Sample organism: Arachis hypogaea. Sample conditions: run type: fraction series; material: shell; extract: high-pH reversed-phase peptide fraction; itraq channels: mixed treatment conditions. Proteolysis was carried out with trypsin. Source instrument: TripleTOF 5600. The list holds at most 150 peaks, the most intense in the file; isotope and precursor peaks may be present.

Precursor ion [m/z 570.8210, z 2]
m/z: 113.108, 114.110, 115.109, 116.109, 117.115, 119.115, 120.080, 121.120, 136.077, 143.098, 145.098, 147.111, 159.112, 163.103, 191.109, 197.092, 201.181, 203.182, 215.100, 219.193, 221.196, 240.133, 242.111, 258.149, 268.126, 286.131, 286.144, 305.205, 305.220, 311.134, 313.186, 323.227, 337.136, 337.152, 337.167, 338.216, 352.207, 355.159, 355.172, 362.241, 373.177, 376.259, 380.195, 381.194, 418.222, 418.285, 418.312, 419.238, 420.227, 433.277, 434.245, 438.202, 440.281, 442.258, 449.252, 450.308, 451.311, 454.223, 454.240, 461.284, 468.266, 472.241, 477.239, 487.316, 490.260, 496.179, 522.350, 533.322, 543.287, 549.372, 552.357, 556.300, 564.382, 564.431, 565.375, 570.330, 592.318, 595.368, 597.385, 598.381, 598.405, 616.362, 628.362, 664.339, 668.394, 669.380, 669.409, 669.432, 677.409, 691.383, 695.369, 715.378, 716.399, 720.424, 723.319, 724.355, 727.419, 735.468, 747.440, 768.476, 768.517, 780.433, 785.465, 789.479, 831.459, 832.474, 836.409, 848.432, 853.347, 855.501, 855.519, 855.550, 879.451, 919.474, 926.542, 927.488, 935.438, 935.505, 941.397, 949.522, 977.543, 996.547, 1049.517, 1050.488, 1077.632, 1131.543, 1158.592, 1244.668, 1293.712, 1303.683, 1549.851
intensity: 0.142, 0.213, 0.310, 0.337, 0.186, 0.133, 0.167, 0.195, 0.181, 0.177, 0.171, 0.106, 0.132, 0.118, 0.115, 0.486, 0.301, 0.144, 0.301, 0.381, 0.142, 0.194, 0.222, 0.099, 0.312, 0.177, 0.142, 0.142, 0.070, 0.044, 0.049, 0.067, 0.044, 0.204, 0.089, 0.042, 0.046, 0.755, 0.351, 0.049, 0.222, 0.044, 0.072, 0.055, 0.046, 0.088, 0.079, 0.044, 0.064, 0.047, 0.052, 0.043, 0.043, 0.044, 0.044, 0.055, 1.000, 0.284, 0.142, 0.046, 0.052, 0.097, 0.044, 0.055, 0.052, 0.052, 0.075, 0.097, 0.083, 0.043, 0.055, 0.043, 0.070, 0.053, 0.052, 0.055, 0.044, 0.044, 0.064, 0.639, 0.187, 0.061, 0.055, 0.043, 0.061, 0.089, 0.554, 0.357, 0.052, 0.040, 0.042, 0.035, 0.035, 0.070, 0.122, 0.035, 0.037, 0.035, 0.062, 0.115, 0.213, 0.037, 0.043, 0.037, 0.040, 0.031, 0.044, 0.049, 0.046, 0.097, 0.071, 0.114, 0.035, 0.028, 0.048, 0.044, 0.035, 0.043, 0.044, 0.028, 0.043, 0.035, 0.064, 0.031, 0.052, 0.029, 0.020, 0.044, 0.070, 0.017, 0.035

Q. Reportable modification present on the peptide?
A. Yes, it is modified: acetylation on the N-terminus and an iTRAQ 8-plex tag on K8.

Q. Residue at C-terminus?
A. K (lysine).

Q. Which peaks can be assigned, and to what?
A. 451.311 = y1 +K[iTRAQ8plex], 598.381 = y2 +F, 669.432 = y3 +A, 768.476 = y4 +V, 855.519 = y5 +S, 926.542 = y6 +A, 215.100 = b2 +[Acetyl]-AT, 286.144 = b3 +A, 373.177 = b4 +S, 472.241 = b5 +V, 543.287 = b6 +A, 197.092 = b2-H2O, 268.126 = b3-H2O, 355.159 = b4-H2O, 454.223 = b5-H2O, 258.149 = a3, 113.108 = tag reporter, 114.110 = tag reporter, 115.109 = tag reporter, 116.109 = tag reporter, 117.115 = tag reporter, 119.115 = tag reporter, 121.120 = tag reporter

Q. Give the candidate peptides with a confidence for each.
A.
1. [Acetyl]-ATASVAFK[iTRAQ8plex], probability 0.99

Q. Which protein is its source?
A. Pre-mRNA-splicing factor SLU7 (Ahy_B05g074356, A0A444YYN1), residues 2 to 9 (shared; other genes: 1).

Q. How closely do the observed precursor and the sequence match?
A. -19.2 ppm, based on a calculated m/z of 570.8319.

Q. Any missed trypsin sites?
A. Count: 0.